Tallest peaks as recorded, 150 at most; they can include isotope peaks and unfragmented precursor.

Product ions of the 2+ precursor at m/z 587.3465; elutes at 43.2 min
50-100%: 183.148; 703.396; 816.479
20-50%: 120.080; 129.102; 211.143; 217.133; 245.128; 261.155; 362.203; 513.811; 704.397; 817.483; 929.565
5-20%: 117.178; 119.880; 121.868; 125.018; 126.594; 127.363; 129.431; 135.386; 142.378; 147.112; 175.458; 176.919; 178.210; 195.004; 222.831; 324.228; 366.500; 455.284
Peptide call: FPIIVEITNK
Est. probability: 0.99
Mods: none
Molecular formula: C56H92N12O15
Calculated monoisotopic mass: 1172.6805 Da
Precursor error: -1.8 ppm
Matched intensity: 77%
Bond coverage: 7 of 9
From protein: Hypothetical lipoprotein (Fjoh_0663, A5FM71)
Residues: 450-459
Taxon: Flavobacterium johnsoniae
Measured neutral mass: 1172.678 Da
Order taken from the database: V5-I7
Ion assignments: 120.080 immonium F | 129.102 y(1)-H2O | 147.112 y(1) | 183.148 internal PI-CO | 211.143 internal PI | 217.133 a(2) | 245.128 b(2) | 261.155 y(2) | 324.228 internal PII | 362.203 y(3) | 455.284 internal IIVE | 513.811 y(9)++ | 703.396 y(6) | 704.397 y(6) M+1 | 816.479 y(7) | 817.483 y(7) M+1 | 929.565 y(8)

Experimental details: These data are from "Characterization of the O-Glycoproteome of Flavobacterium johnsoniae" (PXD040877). Sampled organism(s): Flavobacterium johnsoniae UW101. Conditions of this sample: strain: UW101; extract: SDS-PAGE gel bands, trypsin digest. The enzyme used for digestion was trypsin. Instrument = Orbitrap Fusion Lumos.